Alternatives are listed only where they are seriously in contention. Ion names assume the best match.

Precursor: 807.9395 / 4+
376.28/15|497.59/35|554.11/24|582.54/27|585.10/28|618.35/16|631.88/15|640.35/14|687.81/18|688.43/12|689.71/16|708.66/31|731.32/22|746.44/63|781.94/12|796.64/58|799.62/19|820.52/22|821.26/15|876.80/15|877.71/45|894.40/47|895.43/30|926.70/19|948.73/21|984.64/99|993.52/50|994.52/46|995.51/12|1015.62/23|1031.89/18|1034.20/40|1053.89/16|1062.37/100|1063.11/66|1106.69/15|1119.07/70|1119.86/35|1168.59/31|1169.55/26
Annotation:
1062.37  y17²⁺
1119.07  y18²⁺
746.44  y18³⁺
993.52  b6
894.40  b5
708.66  y17³⁺
1168.59  y10
895.43  b5 iso1
585.10  y13³⁺ or y10²⁺
582.54  b8²⁺
1169.55  y10 iso1
731.32  b4
820.52  y12²⁺
926.70  y14²⁺
689.71  y16³⁺ or b10²⁺
618.35  y14³⁺
631.88  b9²⁺
1106.69  b7
876.80  y13²⁺
Peptide call: [TMT6plex]-IIDC[Carbamidomethyl]YVIGVDVLNK[TMT6plex]PTDHSEDVIR - highly likely, 90%
PTMs: a TMT 6/10/11-plex tag on the N-terminus, carbamidomethylation on C4 and a TMT 6/10/11-plex tag on K14 | Molecular formula: C137[13C]8H236N34[15N]2O44S | Calculated mass: 3227.7266 Da | Mass error: +0.7 ppm | Share of listed intensity explained: 50% | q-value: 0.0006 | Protein: Uncharacterized protein (PAPYR_310, A0ABQ8UVD8)

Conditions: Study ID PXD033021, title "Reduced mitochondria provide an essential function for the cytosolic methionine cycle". The sample was prepared from Paratrimastix pyriformis. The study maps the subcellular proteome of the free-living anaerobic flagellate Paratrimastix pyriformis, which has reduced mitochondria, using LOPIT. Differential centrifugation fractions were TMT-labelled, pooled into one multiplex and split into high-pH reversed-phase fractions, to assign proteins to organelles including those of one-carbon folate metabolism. Experimental condition: material: cells; tmt channels: differential centrifugation subcellular fractions (LOPIT). The protease used was trypsin. Instrument and fragmentation method: Orbitrap Fusion, CID. The fragment scans are low resolution (about ±0.5 m/z).